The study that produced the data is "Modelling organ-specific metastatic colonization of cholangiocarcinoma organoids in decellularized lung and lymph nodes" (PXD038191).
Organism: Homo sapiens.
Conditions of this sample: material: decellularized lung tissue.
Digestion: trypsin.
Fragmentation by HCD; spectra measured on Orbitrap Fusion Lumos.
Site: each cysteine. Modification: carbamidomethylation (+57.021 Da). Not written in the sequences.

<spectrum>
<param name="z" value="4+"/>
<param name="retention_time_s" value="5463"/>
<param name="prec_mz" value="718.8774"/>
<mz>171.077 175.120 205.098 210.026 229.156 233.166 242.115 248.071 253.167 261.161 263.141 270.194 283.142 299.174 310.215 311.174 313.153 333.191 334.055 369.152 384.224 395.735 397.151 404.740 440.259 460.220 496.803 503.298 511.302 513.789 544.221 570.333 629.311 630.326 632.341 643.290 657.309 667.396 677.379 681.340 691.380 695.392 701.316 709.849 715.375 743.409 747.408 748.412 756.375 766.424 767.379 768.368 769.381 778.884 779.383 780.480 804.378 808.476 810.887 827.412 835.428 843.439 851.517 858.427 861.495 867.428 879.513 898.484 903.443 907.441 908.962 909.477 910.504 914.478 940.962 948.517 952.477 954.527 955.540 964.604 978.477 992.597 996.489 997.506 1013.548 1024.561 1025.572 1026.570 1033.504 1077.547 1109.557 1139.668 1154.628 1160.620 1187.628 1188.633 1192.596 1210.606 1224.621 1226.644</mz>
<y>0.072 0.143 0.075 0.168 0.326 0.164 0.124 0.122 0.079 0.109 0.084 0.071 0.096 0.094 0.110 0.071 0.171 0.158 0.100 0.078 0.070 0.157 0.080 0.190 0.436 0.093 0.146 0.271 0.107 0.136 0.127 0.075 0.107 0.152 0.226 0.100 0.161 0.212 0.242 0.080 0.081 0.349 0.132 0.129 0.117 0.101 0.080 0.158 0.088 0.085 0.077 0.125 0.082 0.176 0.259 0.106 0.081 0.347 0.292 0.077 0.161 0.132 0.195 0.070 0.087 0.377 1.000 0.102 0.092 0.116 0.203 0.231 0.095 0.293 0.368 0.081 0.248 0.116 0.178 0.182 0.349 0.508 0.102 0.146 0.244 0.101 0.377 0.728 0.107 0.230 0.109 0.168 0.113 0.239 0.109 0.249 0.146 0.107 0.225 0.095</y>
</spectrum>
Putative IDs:
1. LRPGSPSLALFLSN[+0.9840]GHFVAQM[+15.9949]EGLGTR	98%
Formula: C127H202N36O38S
Calculated monoisotopic mass: 2871.4701 Da
Precursor mass error: +3.6 ppm
Share of listed intensity explained: 60%
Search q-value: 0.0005
Observed mass: 2871.480 Da
Order not fixed by the main ion series: L1-R2, P3-S5, P6-S7, S13-N14, G23-L24, G25-T26
Peak assignments: 175.120 = y1, 333.191 = y3, 503.298 = y5, 632.341 = y6, 779.383 = y7, 907.441 = y8, 978.477 = y9, 1077.547 = y10, 1224.621 = y11, 681.340 = y12++, 709.849 = y13++, 810.887 = y15++, 867.428 = y16++, 940.962 = y17++, 997.506 = y18++, 270.194 = b2, 511.302 = b5, 695.392 = b7, 808.476 = b8, 404.740 = b8++, 879.513 = b9, 440.259 = b9++, 992.597 = b10, 496.803 = b10++, 1139.668 = b11, 570.333 = b11++, 898.484 = b17++, 715.375 = y7-CH4SO, 843.439 = y8-CH4SO, 914.478 = y9-CH4SO, 1013.548 = y10-CH4SO, 1160.620 = y11-CH4SO, 778.884 = y15-CH4SO++, 835.428 = y16-CH4SO++, 858.427 = y16-H2O++, 908.962 = y17-CH4SO++, 253.167 = b2-NH3, 677.379 = b7-H2O, 395.735 = b8-H2O++, 861.495 = b9-H2O, 747.408 = b15-H2O++, 667.396 = a7, 780.480 = a8, 851.517 = a9, 964.604 = a10, 233.166 = internal LF-CO, 242.115 = internal PGS, 261.161 = internal LF, 299.174 = internal VAQ, 397.151 = internal SN[+0.9840]GH